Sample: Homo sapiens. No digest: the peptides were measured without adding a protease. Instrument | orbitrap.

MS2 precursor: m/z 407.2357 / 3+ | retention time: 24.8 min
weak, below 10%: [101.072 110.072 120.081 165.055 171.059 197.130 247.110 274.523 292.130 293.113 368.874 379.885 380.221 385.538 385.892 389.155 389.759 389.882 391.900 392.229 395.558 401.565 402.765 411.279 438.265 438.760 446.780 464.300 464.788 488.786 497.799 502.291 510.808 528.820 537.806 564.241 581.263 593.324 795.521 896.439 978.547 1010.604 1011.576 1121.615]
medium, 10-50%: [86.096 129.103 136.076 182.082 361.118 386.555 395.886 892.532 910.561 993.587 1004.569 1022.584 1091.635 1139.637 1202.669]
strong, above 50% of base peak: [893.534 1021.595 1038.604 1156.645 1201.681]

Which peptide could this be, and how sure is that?
QLRKIRDQY (99%)

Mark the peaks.
b7-17: 893.534
b8: 1038.604
b8-17: 1021.595
Y immonium: 136.076
b7: 910.561
b7-18: 892.532
L/I immonium: 86.096
y8: 1091.635
y1: 182.082
y7: 978.547
y2-17: 293.113
b7-18^2: 446.780
a1: 101.072
b6: 795.521
y4: 581.263
y2-18: 292.130
b6-17^2: 389.759
b8-18^2: 510.808
y8-17^2: 537.806
p-17^3: 401.565
y4-17: 564.241

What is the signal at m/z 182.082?
That peak, m/z 182.082, is y1: the last residue (Y), charge 1+.

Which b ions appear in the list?
b6, b7 and b8.

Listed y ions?
y1, y4, y7 and y8.